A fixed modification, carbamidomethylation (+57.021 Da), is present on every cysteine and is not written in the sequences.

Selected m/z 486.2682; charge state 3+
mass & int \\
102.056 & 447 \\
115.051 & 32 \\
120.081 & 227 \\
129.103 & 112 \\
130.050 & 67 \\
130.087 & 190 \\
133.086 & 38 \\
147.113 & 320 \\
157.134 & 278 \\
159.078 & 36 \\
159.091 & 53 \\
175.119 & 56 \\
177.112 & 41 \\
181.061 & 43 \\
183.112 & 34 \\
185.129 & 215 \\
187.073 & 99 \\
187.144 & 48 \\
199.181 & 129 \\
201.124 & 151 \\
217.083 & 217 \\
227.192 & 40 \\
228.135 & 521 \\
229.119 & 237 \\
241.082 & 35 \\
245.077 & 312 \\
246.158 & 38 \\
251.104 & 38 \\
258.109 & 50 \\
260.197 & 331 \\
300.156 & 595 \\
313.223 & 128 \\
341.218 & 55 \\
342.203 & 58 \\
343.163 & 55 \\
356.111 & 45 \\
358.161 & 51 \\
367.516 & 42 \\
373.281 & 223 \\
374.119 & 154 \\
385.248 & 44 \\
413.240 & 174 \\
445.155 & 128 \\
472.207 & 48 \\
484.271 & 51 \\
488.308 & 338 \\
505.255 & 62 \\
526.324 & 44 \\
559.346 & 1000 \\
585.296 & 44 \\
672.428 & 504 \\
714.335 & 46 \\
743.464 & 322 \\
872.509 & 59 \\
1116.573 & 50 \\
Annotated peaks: y1 +K = 147.113, y2 +L = 260.197, y3 +L = 373.281, y3^2 = 187.144, y4 +D = 488.308, y5 +A = 559.346, y6 +L = 672.428, y7 +A = 743.464, y8 +E = 872.509, y10 +DE = 1116.573, b2 +GG = 115.051, b3 +L = 228.135, b4 +I = 341.218, b7 +DEE = 714.335, y1-18 = 129.103, y1-17 = 130.087, a4 = 313.223, int. AL-28 = 157.134, int. AD-28 = 159.078, int. AL = 185.129, int. AD = 187.073, int. ID-28 = 201.124, int. DE-28 = 217.083, int. ID = 229.119, int. DE = 245.077, int. LAD = 300.156, int. LID = 342.203, int. DEE-18 = 356.111, int. IDE = 358.161, int. DEE = 374.119, int. LADL = 413.240, int. DEEA = 445.155, imm E = 102.056
Sequence: GGLIDEEALADLLK, probability 0.99
Elemental formula: C64H109N15O23
Calculated mass: 1455.7821 Da
Backbone bonds with an ion: 11 of 13
Protein: D-3-phosphoglycerate dehydrogenase (Pden_0814, A1B082)
Protein positions: 234-247
Taxon: Paracoccus denitrificans
Measured neutral mass: 1455.783 Da
Order not shown by the fragments: D5-E6

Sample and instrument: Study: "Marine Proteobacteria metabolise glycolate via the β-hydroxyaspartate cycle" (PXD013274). The material is from Paracoccus denitrificans PD1222. The digestion used trypsin. Acquisition was done on Q Exactive.